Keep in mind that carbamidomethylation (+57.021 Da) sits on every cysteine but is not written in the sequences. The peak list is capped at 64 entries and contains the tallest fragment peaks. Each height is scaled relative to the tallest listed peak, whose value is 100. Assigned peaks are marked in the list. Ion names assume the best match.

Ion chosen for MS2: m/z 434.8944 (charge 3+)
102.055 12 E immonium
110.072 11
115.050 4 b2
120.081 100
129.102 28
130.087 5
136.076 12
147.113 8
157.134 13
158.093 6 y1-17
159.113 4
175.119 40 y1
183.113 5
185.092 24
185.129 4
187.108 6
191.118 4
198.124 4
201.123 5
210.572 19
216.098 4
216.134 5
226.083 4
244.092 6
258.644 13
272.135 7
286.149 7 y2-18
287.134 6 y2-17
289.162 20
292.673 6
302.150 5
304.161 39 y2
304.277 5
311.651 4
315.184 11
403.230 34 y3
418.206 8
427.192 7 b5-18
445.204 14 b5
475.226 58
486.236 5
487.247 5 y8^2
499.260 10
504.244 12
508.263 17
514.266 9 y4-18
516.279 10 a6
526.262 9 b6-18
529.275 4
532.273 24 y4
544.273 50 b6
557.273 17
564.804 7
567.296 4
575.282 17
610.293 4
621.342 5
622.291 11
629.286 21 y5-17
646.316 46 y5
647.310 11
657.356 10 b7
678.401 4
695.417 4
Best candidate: GGSKDVLNEVER - secure, 99%
Mods: none
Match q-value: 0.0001
Observed mass: 1301.661 Da

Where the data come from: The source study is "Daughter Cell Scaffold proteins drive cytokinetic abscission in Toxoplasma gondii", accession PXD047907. The sample under study is from Toxoplasma gondii GT1. Sample conditions: material: tachyzoites. The enzyme used for digestion was trypsin. Measured on Q Exactive.